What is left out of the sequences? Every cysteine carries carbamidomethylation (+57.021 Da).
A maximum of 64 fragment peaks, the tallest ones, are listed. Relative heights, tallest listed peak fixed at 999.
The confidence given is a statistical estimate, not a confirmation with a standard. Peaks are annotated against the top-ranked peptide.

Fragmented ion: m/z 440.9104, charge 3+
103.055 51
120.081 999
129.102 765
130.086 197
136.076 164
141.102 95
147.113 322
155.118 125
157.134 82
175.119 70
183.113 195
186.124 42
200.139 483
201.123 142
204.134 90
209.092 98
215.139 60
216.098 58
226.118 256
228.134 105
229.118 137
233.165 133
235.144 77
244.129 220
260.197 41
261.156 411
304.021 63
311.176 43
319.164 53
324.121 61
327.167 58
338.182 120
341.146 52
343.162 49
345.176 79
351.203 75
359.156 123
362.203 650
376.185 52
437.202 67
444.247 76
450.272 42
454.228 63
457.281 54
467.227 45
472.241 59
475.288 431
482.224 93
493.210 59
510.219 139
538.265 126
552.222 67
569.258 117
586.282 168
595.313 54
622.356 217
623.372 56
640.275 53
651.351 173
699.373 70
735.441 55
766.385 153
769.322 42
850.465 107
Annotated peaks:
y1 +K 147.113
y2 +N 261.156
y3 +T 362.203
y4 +I 475.288
y5 +F 622.356
y6 +I 735.441
y7 +D 850.465
b2 +NI 228.134
b3 +D 343.162
b5 +KD 586.282
b6 +I 699.373
y1-H2O 129.102
y1-NH3 130.086
y2-NH3 244.129
y3-NH3 345.176
y4-H2O 457.281
b4-NH3 454.228
b5-NH3 569.258
a2 200.139
internal ID-CO 201.123
internal IT 215.139
internal TN 216.098
internal ID 229.118
internal DKD 359.156
internal DIF 376.185
internal IDKD 472.241
imm. F 120.081
Ranked matches: {"NIDKDIFITNK": "99%"}
Modifications: none; Share of listed intensity explained: 65%; Protein: BsaWI restriction endonuclease type 2 domain-containing protein (HCBAA847_0387, A0AAI8QGD8); Taxon: Helicobacter cinaedi; Order not fixed by the main ion series: N1-I2

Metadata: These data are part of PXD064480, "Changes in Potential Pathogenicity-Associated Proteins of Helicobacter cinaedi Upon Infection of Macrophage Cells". Taxonomy: Helicobacter cinaedi CCUG 18818 = ATCC BAA-847. The sample: strain: ATCC BAA-847. Enzymatic digestion was performed using trypsin. For these measurements the instrument was Q Exactive HF.